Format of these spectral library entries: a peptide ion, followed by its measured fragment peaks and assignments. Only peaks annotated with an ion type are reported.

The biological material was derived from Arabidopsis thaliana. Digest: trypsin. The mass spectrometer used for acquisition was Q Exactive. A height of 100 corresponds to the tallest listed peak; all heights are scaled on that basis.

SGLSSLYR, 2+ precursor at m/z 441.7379
86.097 = 100 imm. L/I; 117.066 = 8 a2; 136.076 = 2 imm. Y; 143.118 = 6 int GL-CO
145.061 = 10 b2; 171.113 = 2 int GL; 173.128 = 2 int LS-CO; 175.119 = 8 y1
201.124 = 5 int LS; 230.150 = 2 a3; 240.134 = 2 b3-H2O; 258.145 = 7 b3
270.146 = 2 int LSS-H2O; 288.155 = 1 int LSS; 321.156 = 6 y2-NH3; 338.183 = 5 y2
345.178 = 2 b4; 389.216 = 2 y7-H2O^2; 451.268 = 5 y3; 538.298 = 20 y4
607.316 = 2 y5-H2O; 608.307 = 1 y5-NH3; 625.330 = 62 y5; 738.412 = 5 y6
795.433 = 5 y7
Confidence: 0.99